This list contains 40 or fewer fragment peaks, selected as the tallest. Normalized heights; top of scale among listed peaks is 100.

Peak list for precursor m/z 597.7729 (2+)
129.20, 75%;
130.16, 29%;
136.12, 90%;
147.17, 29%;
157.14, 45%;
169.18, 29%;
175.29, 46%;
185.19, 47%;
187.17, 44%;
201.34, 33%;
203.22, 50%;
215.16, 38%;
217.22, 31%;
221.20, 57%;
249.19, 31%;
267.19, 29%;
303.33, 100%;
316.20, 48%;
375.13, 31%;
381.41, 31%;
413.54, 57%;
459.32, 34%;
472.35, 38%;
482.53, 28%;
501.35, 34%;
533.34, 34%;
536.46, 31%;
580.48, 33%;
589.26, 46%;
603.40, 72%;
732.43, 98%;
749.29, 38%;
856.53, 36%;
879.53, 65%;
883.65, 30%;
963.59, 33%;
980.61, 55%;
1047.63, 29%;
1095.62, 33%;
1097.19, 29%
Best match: VDTFEGQDQR (99%)
Formula: C49H75N15O20; Bonds covered: 7 of 9; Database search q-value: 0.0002; From protein: Catalase (katA, Q59337); Position in protein: 406-415; Organism: Deinococcus radiodurans; Measured neutral mass: 1193.531 Da; Order not fixed by the main ion series: G6-D8
Fragment annotation:
129.20, 75% <none>;
130.16, 29% <none>;
136.12, 90% <none>;
147.17, 29% <none>;
157.14, 45% <y1-H2O>;
169.18, 29% <none>;
175.29, 46% <y1>;
185.19, 47% <none>;
187.17, 44% <a2>;
201.34, 33% <none>;
203.22, 50% <none>;
215.16, 38% <b2>;
217.22, 31% <none>;
221.20, 57% <none>;
249.19, 31% <none>;
267.19, 29% <none>;
303.33, 100% <y2>;
316.20, 48% <b3>;
375.13, 31% <none>;
381.41, 31% <none>;
413.54, 57% <none>;
459.32, 34% <none>;
472.35, 38% <none>;
482.53, 28% <none>;
501.35, 34% <none>;
533.34, 34% <none>;
536.46, 31% <none>;
580.48, 33% <none>;
589.26, 46% <prec-H2O^2>;
603.40, 72% <y5>;
732.43, 98% <y6>;
749.29, 38% <none>;
856.53, 36% <none>;
879.53, 65% <y7>;
883.65, 30% <none>;
963.59, 33% <none>;
980.61, 55% <y8>;
1047.63, 29% <none>;
1095.62, 33% <y9>;
1097.19, 29% <none>

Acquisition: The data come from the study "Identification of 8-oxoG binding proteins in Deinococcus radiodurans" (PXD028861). The sample was obtained from Deinococcus radiodurans R1 = ATCC 13939 = DSM 20539. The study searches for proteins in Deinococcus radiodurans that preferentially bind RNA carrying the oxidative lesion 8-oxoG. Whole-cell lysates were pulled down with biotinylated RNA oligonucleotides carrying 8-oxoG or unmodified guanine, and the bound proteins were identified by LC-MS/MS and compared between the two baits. Conditions of this sample: strain: R1 (ATCC 13939); material: whole-cell lysate; genotype: wild type; treatment: 8-oxoG-modified RNA bait; medium: TGY; time: harvested at OD600 0.8; extract: RNA affinity pull-down eluate. Proteins were proteolysed with trypsin. The peptide ions were fragmented by HCD. MS2 resolution: low (0.5 m/z tolerance).